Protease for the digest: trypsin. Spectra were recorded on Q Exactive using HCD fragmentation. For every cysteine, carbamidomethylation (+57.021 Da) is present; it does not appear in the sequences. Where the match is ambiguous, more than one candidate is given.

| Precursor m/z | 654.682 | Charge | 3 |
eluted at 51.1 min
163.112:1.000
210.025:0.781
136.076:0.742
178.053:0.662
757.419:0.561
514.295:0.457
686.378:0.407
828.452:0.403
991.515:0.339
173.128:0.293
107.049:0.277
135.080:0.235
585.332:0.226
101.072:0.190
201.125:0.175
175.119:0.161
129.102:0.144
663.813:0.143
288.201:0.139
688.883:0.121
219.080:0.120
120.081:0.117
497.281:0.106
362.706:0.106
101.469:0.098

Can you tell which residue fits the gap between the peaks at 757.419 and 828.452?
The spacing of 71.033 matches alanine (A), whose residue mass is 71.037.

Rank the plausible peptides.
SLQQAAATTVYAATAPELR [99%]

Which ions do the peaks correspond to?
175.119 (y(1)), 288.201 (y(2)), 514.295 (y(4)), 585.332 (y(5)), 686.378 (y(6)), 757.419 (y(7)), 828.452 (y(8)), 991.515 (y(9)), 201.125 (b(2)), 173.128 (a(2)), 101.072 (immonium Q), 136.076 (immonium Y)

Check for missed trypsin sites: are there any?
No missed cleavages.